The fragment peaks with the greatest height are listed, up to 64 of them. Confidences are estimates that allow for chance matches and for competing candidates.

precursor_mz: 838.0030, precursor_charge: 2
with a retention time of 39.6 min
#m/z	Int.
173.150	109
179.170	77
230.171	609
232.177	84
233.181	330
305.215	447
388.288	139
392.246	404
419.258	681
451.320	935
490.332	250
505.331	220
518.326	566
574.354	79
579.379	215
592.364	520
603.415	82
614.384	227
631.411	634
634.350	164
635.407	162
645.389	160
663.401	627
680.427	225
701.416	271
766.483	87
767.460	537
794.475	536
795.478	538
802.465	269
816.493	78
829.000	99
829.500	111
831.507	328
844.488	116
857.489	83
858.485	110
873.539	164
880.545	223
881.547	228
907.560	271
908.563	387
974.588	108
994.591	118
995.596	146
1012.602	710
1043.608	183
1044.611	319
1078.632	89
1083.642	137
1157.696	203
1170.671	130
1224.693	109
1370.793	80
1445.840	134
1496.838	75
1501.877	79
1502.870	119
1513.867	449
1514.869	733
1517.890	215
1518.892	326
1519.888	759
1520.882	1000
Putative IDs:
  [TMTpro]-SLSAPLTSYK[TMTpro]: 99%
Modifications: a TMTpro tag on the N-terminus and a TMTpro tag on K10
Molecular formula: C64[13C]14H129N13[15N]4O22
Monoisotopic mass: 1673.9849 Da
Explained intensity: 33%
Cleavages seen: 8 of 9
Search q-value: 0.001
From protein: Leucine--tRNA ligase, cytoplasmic (LARS1, Q9P2J5)
Location: 361-370
Specificity: one end was not made by the enzyme
Order taken from the database: P5-L6
Peaks accounted for:
m/z 305.215: tag ion
m/z 392.246: b1+
m/z 451.320: y1+
m/z 505.331: b2+
m/z 574.354: b3-H2O+
m/z 592.364: b3+
m/z 614.384: y2+
m/z 635.407: a4+
m/z 645.389: b4-H2O+
m/z 663.401: b4+
m/z 701.416: y3+
m/z 802.465: y4+
m/z 829.000: parent-H2O++
m/z 829.500: parent-H2O++ 13C
m/z 873.539: b6+
m/z 974.588: b7+
m/z 994.591: y6-H2O+
m/z 995.596: y6-H2O+ 13C
m/z 1012.602: y6+
m/z 1043.608: b8-H2O+
m/z 1083.642: y7+
m/z 1170.671: y8+

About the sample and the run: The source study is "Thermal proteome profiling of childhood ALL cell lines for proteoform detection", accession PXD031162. The material is from Homo sapiens. Sample conditions: material: cells; health: childhood B cell precursor acute lymphoblastic leukemia; extract: soluble protein after heat treatment; fraction: 56. The protease used was trypsin. Instrument: Q Exactive HF (fragmentation by HCD).